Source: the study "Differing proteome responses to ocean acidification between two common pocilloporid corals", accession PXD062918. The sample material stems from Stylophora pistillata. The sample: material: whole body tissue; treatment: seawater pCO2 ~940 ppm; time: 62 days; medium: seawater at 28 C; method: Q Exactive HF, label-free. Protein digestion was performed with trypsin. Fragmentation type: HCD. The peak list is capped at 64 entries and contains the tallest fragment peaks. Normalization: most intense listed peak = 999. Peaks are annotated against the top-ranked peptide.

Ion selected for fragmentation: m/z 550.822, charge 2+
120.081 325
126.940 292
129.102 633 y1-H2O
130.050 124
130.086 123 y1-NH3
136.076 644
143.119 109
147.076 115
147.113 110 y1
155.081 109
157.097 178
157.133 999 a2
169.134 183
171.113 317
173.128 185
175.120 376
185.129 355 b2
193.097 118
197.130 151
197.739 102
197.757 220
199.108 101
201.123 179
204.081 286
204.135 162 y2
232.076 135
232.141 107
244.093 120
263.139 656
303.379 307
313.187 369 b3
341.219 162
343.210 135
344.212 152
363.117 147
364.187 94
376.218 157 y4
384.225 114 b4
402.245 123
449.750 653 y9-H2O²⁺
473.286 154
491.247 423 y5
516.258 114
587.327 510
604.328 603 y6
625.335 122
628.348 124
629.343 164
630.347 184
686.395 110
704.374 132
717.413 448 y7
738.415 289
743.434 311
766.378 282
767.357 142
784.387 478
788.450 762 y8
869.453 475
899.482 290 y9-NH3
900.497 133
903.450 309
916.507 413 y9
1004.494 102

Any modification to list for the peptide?
Modifications to report: none.

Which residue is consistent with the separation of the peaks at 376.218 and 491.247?
The residue mass of aspartate (D) is 115.027, which matches the gap of 115.029.

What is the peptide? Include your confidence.
AIQAILDATGK
Confidence: confident
Alternatives: none close

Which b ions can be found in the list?
b2, b3 and b4.

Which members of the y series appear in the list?
y1, y2, y4, y5, y6, y7, y8 and y9.